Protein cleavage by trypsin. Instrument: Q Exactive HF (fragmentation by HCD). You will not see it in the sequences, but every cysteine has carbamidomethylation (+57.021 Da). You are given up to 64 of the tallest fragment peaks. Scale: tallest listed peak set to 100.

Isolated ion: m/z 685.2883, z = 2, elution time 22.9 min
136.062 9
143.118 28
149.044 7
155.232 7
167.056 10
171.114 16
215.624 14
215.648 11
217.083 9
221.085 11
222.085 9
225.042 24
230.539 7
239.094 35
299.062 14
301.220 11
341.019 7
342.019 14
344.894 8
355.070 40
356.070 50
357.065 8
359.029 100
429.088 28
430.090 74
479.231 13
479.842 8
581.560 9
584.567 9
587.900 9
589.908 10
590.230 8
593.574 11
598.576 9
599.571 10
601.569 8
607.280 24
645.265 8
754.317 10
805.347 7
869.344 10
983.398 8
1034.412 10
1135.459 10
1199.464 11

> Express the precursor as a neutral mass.
That works out to 1368.562 Da: (m/z − 1.00728) × 2.

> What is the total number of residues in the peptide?
The peptide has 13 residues.

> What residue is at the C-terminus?
K, lysine.

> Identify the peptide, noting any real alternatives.
AVTDNDM(+15.99)GAGM(+15.99)QK [99%]

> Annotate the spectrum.
143.12  a2
171.11  b2
479.23  y4
607.28  y6
754.32  y7
805.35  y8-64
869.34  y8
983.40  y9
1034.41  y10-64
1135.46  y11-64
1199.46  y11